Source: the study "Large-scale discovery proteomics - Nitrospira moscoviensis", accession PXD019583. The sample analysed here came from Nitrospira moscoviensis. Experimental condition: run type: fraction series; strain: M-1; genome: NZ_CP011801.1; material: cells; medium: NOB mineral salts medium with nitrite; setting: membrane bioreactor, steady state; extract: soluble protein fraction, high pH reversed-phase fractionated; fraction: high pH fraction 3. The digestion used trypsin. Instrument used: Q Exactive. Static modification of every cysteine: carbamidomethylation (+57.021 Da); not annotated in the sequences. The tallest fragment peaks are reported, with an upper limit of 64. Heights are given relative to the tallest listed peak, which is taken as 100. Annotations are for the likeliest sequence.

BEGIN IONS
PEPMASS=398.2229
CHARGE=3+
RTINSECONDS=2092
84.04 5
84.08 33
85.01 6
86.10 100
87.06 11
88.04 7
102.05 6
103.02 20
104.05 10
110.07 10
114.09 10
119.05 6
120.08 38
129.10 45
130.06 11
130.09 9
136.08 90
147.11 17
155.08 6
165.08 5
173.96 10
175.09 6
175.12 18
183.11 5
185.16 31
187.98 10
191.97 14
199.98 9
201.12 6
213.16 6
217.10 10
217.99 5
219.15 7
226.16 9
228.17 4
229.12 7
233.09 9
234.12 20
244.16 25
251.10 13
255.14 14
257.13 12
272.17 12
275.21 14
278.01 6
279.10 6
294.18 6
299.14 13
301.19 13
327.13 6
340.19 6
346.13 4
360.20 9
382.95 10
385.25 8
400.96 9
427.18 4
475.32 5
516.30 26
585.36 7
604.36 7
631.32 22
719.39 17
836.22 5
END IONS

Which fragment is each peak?
y1 (147.11), y2 (275.21), y4 (475.32), y5 (604.36), y6 (719.39), y6++ (360.20), y1-H2O (129.10), y1-NH3 (130.09), a1 (87.06), a2 (234.12), immonium E-H2O (84.04), immonium K-NH3 (84.08), immonium L/I (86.10), immonium D (88.04), immonium E (102.05), immonium F (120.08)

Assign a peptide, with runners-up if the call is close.
NFVLDETVKK 99%